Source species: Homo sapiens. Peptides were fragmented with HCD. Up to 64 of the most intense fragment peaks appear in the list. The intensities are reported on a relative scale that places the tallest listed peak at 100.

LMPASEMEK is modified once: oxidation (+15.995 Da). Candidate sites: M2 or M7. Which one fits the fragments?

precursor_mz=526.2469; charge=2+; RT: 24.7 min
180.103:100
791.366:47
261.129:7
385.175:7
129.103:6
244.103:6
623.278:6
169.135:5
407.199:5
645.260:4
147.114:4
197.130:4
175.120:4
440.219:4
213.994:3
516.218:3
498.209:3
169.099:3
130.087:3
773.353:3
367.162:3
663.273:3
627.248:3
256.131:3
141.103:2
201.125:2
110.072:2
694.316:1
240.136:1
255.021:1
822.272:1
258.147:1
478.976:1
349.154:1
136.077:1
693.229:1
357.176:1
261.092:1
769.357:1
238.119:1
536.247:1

There is a fit between b2 at 261.129, y5 at 623.278 and y7 at 791.366 and M2, and none between b2 at 261.129, y5 at 623.278 and y7 at 791.366 and M7. LM(ox)PASEMEK, modified at M2.

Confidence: 0.99
Labelled peaks: 129.103 -> y1-H2O | 130.087 -> y1-NH3 | 147.114 -> y1 | 197.130 -> b2-CH4SO | 238.119 -> PAS-H2O internal | 256.131 -> PAS internal | 258.147 -> y2-H2O | 261.129 -> b2 | 385.175 -> PASE internal | 407.199 -> y3 | 516.218 -> PASEM internal | 536.247 -> y4 | 623.278 -> y5 | 645.260 -> PASEME internal | 694.316 -> y6 | 773.353 -> y7-H2O | 791.366 -> y7